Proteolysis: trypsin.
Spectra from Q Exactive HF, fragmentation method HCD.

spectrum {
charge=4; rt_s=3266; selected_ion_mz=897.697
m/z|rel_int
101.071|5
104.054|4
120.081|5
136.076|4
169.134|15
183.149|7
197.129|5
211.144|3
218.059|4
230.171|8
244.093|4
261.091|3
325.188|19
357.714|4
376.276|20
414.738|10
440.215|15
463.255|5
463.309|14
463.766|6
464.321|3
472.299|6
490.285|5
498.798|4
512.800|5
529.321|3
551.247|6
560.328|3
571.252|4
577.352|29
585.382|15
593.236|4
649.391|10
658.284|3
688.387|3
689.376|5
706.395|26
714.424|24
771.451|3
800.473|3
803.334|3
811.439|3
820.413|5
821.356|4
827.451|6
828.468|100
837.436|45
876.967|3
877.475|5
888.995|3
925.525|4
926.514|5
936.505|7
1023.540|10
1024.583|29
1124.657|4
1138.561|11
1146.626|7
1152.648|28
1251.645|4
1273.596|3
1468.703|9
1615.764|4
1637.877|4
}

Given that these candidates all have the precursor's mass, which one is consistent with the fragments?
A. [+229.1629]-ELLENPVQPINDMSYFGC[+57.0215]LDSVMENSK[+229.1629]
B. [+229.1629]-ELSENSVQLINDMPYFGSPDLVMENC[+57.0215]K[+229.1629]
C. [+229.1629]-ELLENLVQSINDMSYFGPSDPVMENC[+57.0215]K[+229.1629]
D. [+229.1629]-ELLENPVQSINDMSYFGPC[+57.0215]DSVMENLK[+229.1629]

Answer: A

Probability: 99%
Peak identities: 828.468: b5, 837.436: y5, 577.352: y3, 1024.583: b7, 1152.648: b8, 706.395: y4, 714.424: b4, 376.276: y1, 325.188: internal PVQ, 585.382: b3, 169.134: internal PV-28, 440.215: internal ENPV, 463.309: y2, 1138.561: y8, 1023.540: y7, 1468.703: y11, 230.171: intact tag, 936.505: y6, 183.149: internal PI-28, 472.299: b2, 820.413: y5-17, 120.081: imm(F), 101.071: imm(Q), 197.129: internal PV, 1615.764: y12, 104.054: imm(M), 1251.645: y9, 925.525: b6, 244.093: internal EN, 1124.657: a8, 136.076: imm(Y), 571.252: internal PINDM, 218.059: internal GC[+57.0215], 560.328: y3-17, 800.473: a5, 211.144: internal PI, 261.091: internal ME, 688.387: y4-18, 658.284: internal PINDMS, 811.439: b5-17